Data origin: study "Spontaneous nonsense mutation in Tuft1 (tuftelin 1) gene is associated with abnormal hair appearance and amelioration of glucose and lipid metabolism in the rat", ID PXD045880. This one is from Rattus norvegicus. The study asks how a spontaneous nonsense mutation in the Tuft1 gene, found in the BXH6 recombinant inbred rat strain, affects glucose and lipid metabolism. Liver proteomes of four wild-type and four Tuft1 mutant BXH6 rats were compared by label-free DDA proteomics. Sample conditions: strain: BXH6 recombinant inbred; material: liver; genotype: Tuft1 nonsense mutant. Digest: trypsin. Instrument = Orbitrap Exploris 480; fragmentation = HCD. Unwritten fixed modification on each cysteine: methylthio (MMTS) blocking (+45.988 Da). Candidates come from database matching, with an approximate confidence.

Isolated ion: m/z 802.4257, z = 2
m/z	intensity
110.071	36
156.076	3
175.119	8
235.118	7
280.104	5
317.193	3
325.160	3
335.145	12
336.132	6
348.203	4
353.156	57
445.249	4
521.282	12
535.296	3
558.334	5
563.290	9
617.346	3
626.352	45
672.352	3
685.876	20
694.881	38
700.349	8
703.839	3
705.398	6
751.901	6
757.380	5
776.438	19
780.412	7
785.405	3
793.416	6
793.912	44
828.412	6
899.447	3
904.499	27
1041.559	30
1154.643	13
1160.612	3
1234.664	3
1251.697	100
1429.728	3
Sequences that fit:
1) TNHPLHQAFLQAAR [very strong, 99%]
Formula: C71H110N24O19; Calculated mass: 1602.8379 Da; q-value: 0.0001
Peak assignments:
y1: 175.119
y3: 317.193
y4: 445.249
y5: 558.334
y6: 705.398
y7: 776.438
y8: 904.499
y9: 1041.559
y9++: 521.282
y10: 1154.643
y11: 1251.697
y11++: 626.352
y12++: 694.881
y13++: 751.901
b3: 353.156
b5: 563.290
b6: 700.349
b7: 828.412
b8: 899.447
b13: 1429.728
y11-NH3: 1234.664
b3-H2O: 335.145
b3-NH3: 336.132
a3: 325.160
a5: 535.296
a6: 672.352
precursor-H2O++: 793.416
precursor-NH3++: 793.912
internal HP: 235.118
internal HPL: 348.203
imm. H: 110.071